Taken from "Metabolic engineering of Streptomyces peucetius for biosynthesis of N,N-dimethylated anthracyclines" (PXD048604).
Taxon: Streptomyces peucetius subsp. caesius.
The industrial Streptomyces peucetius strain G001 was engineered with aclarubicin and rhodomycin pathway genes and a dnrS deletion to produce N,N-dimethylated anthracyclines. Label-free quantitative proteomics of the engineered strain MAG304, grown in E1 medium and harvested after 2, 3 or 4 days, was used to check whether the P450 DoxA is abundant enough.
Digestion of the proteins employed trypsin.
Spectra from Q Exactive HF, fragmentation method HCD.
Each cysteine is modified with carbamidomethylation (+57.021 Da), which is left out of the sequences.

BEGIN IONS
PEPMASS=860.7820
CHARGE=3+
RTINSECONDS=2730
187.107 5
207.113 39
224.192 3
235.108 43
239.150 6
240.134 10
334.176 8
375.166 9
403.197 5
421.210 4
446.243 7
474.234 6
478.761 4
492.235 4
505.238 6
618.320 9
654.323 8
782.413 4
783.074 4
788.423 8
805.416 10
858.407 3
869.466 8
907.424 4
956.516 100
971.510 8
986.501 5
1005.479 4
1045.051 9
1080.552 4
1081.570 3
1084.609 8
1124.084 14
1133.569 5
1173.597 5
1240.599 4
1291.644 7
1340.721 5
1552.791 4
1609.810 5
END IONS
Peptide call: AYVSAFGFKGPDQQKPAGILSGGER
How sure: 99%
Could also be: none close
Modified residues: none
Molecular formula: C116H178N32O35
Precursor error: +4.2 ppm
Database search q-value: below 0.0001
Observed mass: 2579.324 Da
Assigned peaks:
mz,ion
187.107,VS internal
207.113,a2
235.108,b2
334.176,b3
403.197,b4-H2O
421.210,b4
474.234,b5-H2O
478.761,y10++
505.238,y5
618.320,y6
788.423,y8
805.416,y16++
869.466,y17++
956.516,y10
971.510,b9
1045.051,y20++
1080.552,y21++
1084.609,y11
1124.084,y22++
1173.597,y23++
1240.599,b12
1340.721,y13
1552.791,y15
1609.810,y16